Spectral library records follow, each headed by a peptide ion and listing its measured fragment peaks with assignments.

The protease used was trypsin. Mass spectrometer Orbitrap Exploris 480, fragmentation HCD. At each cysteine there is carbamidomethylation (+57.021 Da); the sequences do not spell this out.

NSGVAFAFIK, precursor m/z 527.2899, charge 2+
102.055(0.15) 110.071(0.14) 115.050(0.08) 120.081(0.22) [imm. F] 129.066(0.12)
129.102(0.28) [y1-H2O] 130.086(0.11) [y1-NH3] 136.076(0.14) 147.113(0.30) [y1] 157.061(0.23)
173.091(0.10) 174.087(0.59) [a2] 183.150(0.07) 184.072(0.12) [b2-H2O] 201.086(0.09)
202.082(0.75) [b2] 219.113(0.07) [internal AF] 241.093(0.08) [b3-H2O] 242.076(0.09) [b3-NH3] 244.129(0.06) [internal SGV]
259.103(0.38) [b3] 260.196(0.19) [y2] 283.105(0.07) 290.149(0.09) [internal AFA] 313.150(0.06)
330.177(0.10) [a4] 358.168(0.08) [b4] 407.265(0.15) [y3] 430.301(0.08) 437.217(0.11) [internal AFAF]
478.302(0.18) [y4] 529.369(0.11) 625.372(0.33) [y5] 632.377(0.10) 642.457(0.10)
696.407(1.00) [y6] 795.476(0.16) [y7] 852.497(0.63) [y8] 939.530(0.15) [y9] 949.514(0.25)
P(correct): 99%

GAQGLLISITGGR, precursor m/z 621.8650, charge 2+
101.071(0.44) [a2] 120.081(0.23) 129.066(0.17) [b2] 129.102(0.16) 143.117(0.12) [internal GL-CO]
147.112(0.07) 171.113(0.11) [internal GL] 172.072(0.11) 175.119(0.12) [y1] 186.088(0.08) [internal QG]
199.181(0.14) [internal LL-CO] 215.139(0.08) [internal IT] 227.175(0.12) [internal LL] 257.124(0.15) [b3] 272.172(0.08)
285.154(0.09) 289.161(0.08) [y3] 299.171(0.13) [internal QGL] 300.153(0.08) 314.145(0.20) [b4]
325.187(0.11) 339.166(0.11) 382.207(0.10) 390.209(0.18) [y4] 399.234(0.19) [a5]
427.230(0.18) [b5] 452.251(0.10) 495.291(0.08) 503.296(0.14) [y5] 512.322(0.08) [a6]
540.311(0.14) [b6] 590.325(0.78) [y6] 703.409(0.87) [y7] 758.440(0.09) 767.439(0.08)
816.494(1.00) [y8] 831.443(0.21) 929.579(0.19) [y9] 986.598(0.62) [y10] 1073.578(0.13)
P(correct): 99%

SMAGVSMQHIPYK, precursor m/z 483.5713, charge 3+
104.053(0.13) [imm. M] 110.071(0.10) [imm. H] 117.102(0.12) 120.081(0.15) 129.102(0.24) [y1-H2O]
130.086(0.12) [y1-NH3] 136.076(0.14) [imm. Y] 143.081(1.00) 147.113(0.23) [y1] 161.092(0.17)
173.128(0.08) 175.120(0.09) 183.149(0.14) 185.164(0.21) 189.087(0.21)
191.084(0.75) [a2] 211.107(0.09) 219.079(0.25) [b2] 228.133(0.22) [internal AGV] 242.113(0.15)
310.175(0.09) [y2] 327.202(0.11) 407.228(0.45) [y3] 409.223(0.09) 502.253(0.12) [y8^2]
559.278(0.12) 580.301(0.09) [y10^2] 597.280(0.12) 608.340(0.09) 612.371(0.51)
615.817(0.18) [y11^2] 665.360(0.55) 683.451(0.10) 687.327(0.09) 711.323(0.11)
738.377(0.48) 778.444(0.29) 824.406(0.15) 849.408(0.09) 1003.500(0.17) [y8]
P(correct): 99%

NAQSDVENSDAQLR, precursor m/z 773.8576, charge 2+
101.071(0.59) [imm. Q] 158.092(0.35) [a2] 175.119(0.26) [y1] 186.087(0.29) [b2] 200.102(0.10) [internal AQ]
203.113(0.09) 216.097(0.10) [internal QS] 288.203(0.14) [y2] 297.118(0.14) [b3-NH3] 314.145(0.45) [b3]
315.144(0.07) 331.123(0.10) [internal QSD] 385.167(0.09) 401.179(0.11) [b4] 412.143(0.08)
413.163(0.08) 416.259(0.09) [y3] 487.296(0.20) [y4] 516.204(0.09) [b5] 588.303(0.07)
598.244(0.07) [b6-NH3] 602.321(0.12) [y5] 672.311(0.11) [y12-H2O^2] 689.356(0.22) [y6] 714.336(0.08)
755.349(0.06) 756.357(0.13) 765.346(0.06) [p-NH3^2] 803.397(0.49) [y7] 914.431(0.10) [y8-H2O]
915.421(0.14) [y8-NH3] 932.442(0.89) [y8] 1031.512(0.35) [y9] 1146.536(0.41) [y10] 1148.527(0.07)
1215.546(0.07) 1216.541(0.09) [y11-NH3] 1233.570(1.00) [y11] 1344.591(0.08) [y12-NH3] 1361.634(0.15) [y12]
P(correct): 99%

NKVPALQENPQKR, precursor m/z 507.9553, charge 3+
101.071(0.08) [imm. Q] 115.087(0.08) 129.102(0.44) 141.102(0.06) [internal PA-CO] 143.081(0.07)
147.113(0.10) 169.097(0.14) [internal PA] 175.119(0.10) [y1] 184.108(0.08) 198.123(0.07)
209.092(0.22) 225.098(0.06) 225.135(0.06) [b2-H2O] 226.119(0.26) [b2-NH3] 238.155(0.05)
243.145(0.34) [b2] 260.196(0.13) 264.666(0.07) [y4^2] 282.181(0.07) [internal PAL] 307.176(0.08)
324.203(0.12) [b3-H2O] 325.187(0.08) [b3-NH3] 342.214(0.44) [b3] 410.237(0.05) [internal PALQ] 437.208(0.05)
476.251(0.09) 510.302(0.10) [b5] 528.326(0.23) [y4] 542.300(0.08) [y9^2] 582.313(0.08) [y10-NH3^2]
590.825(1.00) [y10^2] 623.392(0.06) [b6] 640.359(0.30) [y11^2] 642.370(0.15) [y5] 754.394(0.06)
771.411(0.22) [y6] 873.415(0.06) 899.468(0.18) [y7] 1012.551(0.08) [y8] 1083.599(0.06) [y9]
P(correct): 99%